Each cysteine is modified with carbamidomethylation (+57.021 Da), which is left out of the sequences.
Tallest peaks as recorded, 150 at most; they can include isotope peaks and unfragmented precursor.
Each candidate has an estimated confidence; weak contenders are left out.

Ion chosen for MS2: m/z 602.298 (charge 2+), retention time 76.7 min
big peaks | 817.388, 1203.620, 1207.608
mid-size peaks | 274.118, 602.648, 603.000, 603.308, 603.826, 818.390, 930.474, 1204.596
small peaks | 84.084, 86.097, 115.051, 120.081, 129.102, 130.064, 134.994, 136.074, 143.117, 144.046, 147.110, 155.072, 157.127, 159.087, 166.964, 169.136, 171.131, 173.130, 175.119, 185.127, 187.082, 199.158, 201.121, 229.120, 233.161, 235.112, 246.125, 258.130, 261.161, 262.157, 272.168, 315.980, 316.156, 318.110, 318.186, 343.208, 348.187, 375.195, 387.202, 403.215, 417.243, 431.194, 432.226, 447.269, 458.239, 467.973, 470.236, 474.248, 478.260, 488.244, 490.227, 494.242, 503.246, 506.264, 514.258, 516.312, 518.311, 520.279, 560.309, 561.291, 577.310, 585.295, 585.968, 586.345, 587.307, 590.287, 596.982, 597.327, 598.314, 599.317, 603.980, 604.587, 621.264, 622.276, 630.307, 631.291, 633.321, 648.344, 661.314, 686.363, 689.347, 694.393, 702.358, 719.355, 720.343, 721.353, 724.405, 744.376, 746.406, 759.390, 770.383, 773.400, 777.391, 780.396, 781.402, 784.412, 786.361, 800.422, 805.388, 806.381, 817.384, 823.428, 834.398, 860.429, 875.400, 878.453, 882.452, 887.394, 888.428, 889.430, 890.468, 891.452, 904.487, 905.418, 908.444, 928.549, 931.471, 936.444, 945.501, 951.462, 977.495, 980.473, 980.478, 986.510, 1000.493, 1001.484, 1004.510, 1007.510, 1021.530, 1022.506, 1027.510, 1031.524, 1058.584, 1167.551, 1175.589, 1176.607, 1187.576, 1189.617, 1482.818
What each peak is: 175.12: y1 +R, 375.20: y3 +AE, 490.23: y4 +D, 621.26: y5 +M, 720.34: y6 +V, 817.39: y7 +P, 930.47: y8 +L, 274.12: b2 +SW, 387.20: b3 +L, 246.13: a2, 318.11: int. MDA, 86.10: immonium L/I, 721.35: y6 isotope, 818.39: y7 isotope, 931.47: y8 isotope
Best match: SWLPVMDAER 0.95
Chemical formula: C53H82N14O16S; Explained intensity: 38%; Bond coverage: 7 of 9; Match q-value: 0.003; Measured neutral mass: 1202.581 Da

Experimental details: Sample species: Pseudomonas fluorescens. Cultures grown 24 h in BHI broth, pelleted; whole-cell lysates urea-denatured, cysteines alkylated with iodoacetamide, trypsin digested; nanoLC-MS/MS on TripleTOF 6600 with information-dependent acquisition, ProteinPilot search against UniProt P. fluorescens. The sample: material: cells; medium: BHI broth; time: 24 h growth; extract: whole-cell lysate, tryptic digest. The protein sample was treated with trypsin for digestion. The mass spectrometer was TripleTOF 6600.